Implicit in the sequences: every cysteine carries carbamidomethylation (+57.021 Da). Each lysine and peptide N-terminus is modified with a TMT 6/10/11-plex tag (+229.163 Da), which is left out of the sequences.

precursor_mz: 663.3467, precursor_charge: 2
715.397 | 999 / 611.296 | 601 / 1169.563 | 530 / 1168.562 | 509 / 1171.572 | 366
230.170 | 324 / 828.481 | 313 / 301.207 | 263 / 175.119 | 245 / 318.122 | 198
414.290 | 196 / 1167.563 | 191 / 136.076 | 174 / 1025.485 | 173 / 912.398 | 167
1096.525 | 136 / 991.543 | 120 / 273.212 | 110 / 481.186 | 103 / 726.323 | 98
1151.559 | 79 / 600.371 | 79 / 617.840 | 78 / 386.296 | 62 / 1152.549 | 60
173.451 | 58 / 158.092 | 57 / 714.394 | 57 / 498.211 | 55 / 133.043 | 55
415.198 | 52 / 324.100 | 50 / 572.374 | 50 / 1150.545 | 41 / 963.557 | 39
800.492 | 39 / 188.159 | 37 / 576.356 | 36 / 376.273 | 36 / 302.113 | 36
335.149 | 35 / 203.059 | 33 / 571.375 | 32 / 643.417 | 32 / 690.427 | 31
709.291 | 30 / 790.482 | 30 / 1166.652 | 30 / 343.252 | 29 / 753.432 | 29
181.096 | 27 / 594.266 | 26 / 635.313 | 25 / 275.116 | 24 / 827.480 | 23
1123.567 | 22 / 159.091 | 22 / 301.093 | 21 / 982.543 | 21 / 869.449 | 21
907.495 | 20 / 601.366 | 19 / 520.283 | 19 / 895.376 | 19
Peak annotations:
y1+	175.119
y2+	335.149
y3+	498.211
y4+	611.296
y5+	726.323
y6+	912.398
y7+	1025.485
b1+	301.207
b2+	414.290
b3+	600.371
b4+	715.397
b5+	828.481
b6+	991.543
y1-NH3+	158.092
y2-NH3+	318.122
y3-NH3+	481.186
y4-NH3+	594.266
y5-NH3+	709.291
y6-NH3+	895.376
a1+	273.212
a2+	386.296
a3+	572.374
internal WD	302.113
internal YC	324.100
internal LWD	415.198
immonium C(cam)	133.043
immonium Y	136.076
immonium W	159.091
intact tag	230.170
Matches:
1. ALWDIYCR (firm)
Modified residues: only the fixed ones
Elemental formula: C58[13C]4H93N14[15N]O15S
Theoretical neutral mass: 1324.6801 Da
Explained intensity: 63%
Bond coverage: 7 of 7
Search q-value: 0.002
Observed mass: 1324.679 Da
Cleavage: one end was not made by the enzyme
Residues the ladder does not order: none

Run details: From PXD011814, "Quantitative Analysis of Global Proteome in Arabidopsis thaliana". Material from Arabidopsis thaliana was analysed. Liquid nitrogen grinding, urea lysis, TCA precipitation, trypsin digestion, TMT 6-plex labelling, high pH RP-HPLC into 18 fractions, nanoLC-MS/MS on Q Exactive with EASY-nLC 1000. Sample conditions: material: seedling. The digesting enzyme was trypsin. Instrument used: Q Exactive. Fragmentation used: HCD.